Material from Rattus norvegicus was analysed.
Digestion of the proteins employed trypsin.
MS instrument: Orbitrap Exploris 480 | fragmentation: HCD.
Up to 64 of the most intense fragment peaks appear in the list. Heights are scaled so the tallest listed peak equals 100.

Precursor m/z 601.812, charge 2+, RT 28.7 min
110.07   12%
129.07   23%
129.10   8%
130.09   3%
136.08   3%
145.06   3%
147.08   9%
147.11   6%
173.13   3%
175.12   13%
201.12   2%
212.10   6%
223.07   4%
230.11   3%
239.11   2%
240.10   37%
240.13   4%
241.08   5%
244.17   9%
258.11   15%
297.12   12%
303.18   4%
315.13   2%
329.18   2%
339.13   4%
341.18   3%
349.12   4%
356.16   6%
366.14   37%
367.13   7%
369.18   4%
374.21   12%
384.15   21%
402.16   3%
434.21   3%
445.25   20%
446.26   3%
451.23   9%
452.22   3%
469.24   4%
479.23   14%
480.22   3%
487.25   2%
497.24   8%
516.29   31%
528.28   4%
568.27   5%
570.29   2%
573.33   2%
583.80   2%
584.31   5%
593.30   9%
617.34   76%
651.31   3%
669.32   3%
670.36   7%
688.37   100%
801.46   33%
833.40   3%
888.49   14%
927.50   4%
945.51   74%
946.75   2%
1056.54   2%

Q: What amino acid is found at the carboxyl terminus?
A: Arginine, written R.

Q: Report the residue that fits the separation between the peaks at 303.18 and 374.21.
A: The residue mass of alanine (A) is 71.04, which matches the gap of 71.03.

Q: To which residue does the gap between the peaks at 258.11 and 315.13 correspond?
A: Between the peaks lies a gap of 57.02, matching glycine (G), for which the residue mass is 57.02.

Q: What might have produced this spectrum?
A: EQGSLATAAAQR
Confidence: 99%
Next best: n/a

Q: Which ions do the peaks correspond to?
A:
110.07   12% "?"
129.07   23% "?"
129.10   8% "?"
130.09   3% "?"
136.08   3% "?"
145.06   3% "internal-GS"
147.08   9% "?"
147.11   6% "?"
173.13   3% "internal-SL-CO"
175.12   13% "y1"
201.12   2% "internal-SL"
212.10   6% "?"
223.07   4% "?"
230.11   3% "a2"
239.11   2% "?"
240.10   37% "b2-H2O"
240.13   4% "?"
241.08   5% "b2-NH3"
244.17   9% "?"
258.11   15% "b2"
297.12   12% "b3-H2O"
303.18   4% "y2"
315.13   2% "b3"
329.18   2% "internal-GSLA"
339.13   4% "?"
341.18   3% "?"
349.12   4% "?"
356.16   6% "?"
366.14   37% "?"
367.13   7% "?"
369.18   4% "?"
374.21   12% "y3"
384.15   21% "b4-H2O"
402.16   3% "b4"
434.21   3% "?"
445.25   20% "y4"
446.26   3% "?"
451.23   9% "?"
452.22   3% "?"
469.24   4% "?"
479.23   14% "?"
480.22   3% "?"
487.25   2% "?"
497.24   8% "b5-H2O"
516.29   31% "y5"
528.28   4% "y11-H2O++"
568.27   5% "b6-H2O"
570.29   2% "?"
573.33   2% "?"
583.80   2% "?"
584.31   5% "?"
593.30   9% "prec-NH3++"
617.34   76% "y6"
651.31   3% "?"
669.32   3% "b7-H2O"
670.36   7% "y7-H2O"
688.37   100% "y7"
801.46   33% "y8"
833.40   3% "?"
888.49   14% "y9"
927.50   4% "y10-H2O"
945.51   74% "y10"
946.75   2% "?"
1056.54   2% "y11-NH3"

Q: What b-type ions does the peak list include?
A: b2, b3 and b4.

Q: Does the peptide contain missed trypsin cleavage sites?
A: There are none.

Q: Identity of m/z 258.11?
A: Ion: b2. m/z: 258.11. Corresponds to the first 2 residues (EQ), charge 1+.

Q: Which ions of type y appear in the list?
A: y1, y2, y3, y4, y5, y6, y7, y8, y9 and y10.